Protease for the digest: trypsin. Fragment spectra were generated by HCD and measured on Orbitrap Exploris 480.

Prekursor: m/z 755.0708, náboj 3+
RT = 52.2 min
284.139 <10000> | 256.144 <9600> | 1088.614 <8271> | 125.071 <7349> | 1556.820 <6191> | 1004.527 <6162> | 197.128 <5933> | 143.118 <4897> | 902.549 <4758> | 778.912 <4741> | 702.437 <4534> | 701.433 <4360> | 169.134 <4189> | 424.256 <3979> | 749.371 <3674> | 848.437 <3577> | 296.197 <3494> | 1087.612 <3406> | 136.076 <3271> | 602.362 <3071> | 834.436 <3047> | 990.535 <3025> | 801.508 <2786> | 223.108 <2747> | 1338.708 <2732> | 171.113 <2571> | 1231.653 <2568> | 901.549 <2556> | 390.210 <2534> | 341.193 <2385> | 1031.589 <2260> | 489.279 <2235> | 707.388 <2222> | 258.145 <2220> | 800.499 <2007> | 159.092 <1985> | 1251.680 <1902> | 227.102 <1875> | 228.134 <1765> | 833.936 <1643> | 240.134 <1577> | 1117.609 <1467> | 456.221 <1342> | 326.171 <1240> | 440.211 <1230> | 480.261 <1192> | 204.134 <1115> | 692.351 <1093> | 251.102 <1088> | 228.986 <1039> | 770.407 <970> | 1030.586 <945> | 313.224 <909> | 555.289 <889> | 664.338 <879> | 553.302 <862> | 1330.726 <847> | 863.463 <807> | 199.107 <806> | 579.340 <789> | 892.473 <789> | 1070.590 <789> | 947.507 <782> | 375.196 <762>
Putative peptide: PWPVVQPEVNIGVVGHVDHGK
Estimated probability: 0.99
Runners-up: none in contention
PTMs: none | Elemental formula: C104H159N29O28 | Calculated mass: 2262.1909 Da | Error: -0.2 ppm | Intensity explained: 58% | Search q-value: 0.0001 | Neutral mass: 2262.191 Da | Residues the ladder does not order: P1-W2, P3-V4, V5-Q6, P7-E8, G20-K21
Marked peaks:
- 143.118: internal-IG-CO
- 159.092: W immonium
- 169.134: internal-PV-CO
- 171.113: internal-IG
- 197.128: internal-PV
- 199.107: internal-PE-CO
- 204.134: y2
- 227.102: internal-PE
- 228.134: internal-VQ
- 256.144: a2
- 284.139: b2
- 296.197: internal-PVV
- 326.171: internal-PEV
- 341.193: y3
- 424.256: internal-PVVQ
- 440.211: internal-PEVN
- 456.221: y4
- 480.261: b4
- 555.289: y5
- 692.351: y6
- 707.388: b6
- 749.371: y7
- 770.407: y15-NH3 2+
- 778.912: y15 2+
- 833.936: y16-H2O 2+
- 834.436: y16-NH3 2+
- 848.437: y8
- 892.473: y17 2+
- 947.507: y9
- 990.535: y19 2+
- 1004.527: y10
- 1117.609: y11
- 1231.653: y12
- 1330.726: y13
- 1556.820: y15